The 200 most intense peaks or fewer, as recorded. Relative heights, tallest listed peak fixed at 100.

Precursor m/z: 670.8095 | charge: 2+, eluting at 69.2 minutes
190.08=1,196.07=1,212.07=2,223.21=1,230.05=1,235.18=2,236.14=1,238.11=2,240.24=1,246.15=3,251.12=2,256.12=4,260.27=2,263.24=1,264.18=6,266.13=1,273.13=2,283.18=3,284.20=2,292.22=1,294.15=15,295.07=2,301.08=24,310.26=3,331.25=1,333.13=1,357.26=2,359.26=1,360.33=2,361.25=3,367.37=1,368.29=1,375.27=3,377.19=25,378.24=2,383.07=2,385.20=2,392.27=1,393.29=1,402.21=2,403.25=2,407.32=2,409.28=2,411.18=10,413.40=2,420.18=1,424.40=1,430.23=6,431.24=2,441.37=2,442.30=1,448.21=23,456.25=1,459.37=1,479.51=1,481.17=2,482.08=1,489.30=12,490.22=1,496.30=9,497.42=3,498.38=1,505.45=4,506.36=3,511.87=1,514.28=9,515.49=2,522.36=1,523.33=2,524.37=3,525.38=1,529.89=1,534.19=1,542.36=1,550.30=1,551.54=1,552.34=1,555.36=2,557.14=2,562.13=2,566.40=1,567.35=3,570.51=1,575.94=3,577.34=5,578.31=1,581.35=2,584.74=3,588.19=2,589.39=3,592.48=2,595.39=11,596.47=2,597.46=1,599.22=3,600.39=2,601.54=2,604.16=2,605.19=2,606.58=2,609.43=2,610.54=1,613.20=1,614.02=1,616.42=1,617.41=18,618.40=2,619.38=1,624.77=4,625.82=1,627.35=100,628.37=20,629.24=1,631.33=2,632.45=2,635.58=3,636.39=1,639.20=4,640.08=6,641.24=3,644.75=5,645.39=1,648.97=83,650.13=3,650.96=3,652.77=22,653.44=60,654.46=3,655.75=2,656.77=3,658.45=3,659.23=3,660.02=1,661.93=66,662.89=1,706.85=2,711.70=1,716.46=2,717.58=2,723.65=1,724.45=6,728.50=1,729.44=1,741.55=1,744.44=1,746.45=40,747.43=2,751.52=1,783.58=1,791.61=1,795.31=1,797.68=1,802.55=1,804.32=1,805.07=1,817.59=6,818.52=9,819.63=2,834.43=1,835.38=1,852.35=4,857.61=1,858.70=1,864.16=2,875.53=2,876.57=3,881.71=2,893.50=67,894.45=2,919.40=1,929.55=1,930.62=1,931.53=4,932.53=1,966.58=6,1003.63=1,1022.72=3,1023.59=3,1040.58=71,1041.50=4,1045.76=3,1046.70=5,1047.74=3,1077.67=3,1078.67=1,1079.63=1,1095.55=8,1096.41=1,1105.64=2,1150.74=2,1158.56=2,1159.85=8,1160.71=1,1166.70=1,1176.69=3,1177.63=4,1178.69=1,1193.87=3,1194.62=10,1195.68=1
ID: (cam)-DQFFEQNEVK (prob. 0.80); alternatively anything else (prob. 0.20)
Neutral mass: 1339.604 Da
Assigned peaks:
mz,ion
283.18,b2-H2O
301.08,b2
375.27,y3
430.23,b3-H2O
448.21,b3
489.30,y4
490.22,y4 isotope
567.35,a4
577.34,b4-H2O
595.39,b4
596.47,b4 isotope
617.41,y5
618.40,y5 isotope
661.93,precursor-H2O++
724.45,b5
746.45,y6
747.43,y6 isotope
852.35,b6
875.53,y7-H2O
876.57,y7-NH3
893.50,y7
894.45,y7 isotope
966.58,b7
1040.58,y8
1041.50,y8 isotope
1095.55,b8
1096.41,b8 isotope
1177.63,b9-NH3
1178.69,b9-NH3 isotope
1194.62,b9
1195.68,b9 isotope

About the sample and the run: The sample was obtained from Bacillus subtilis subsp. subtilis str. 168. Sample details: strain: 168 trp+; material: cells; extract: Lys-C digest; method: LTQ Orbitrap Elite, CID. Precursors were fragmented using CID. Fragments were measured at unit resolution, so match them within 0.5 m/z.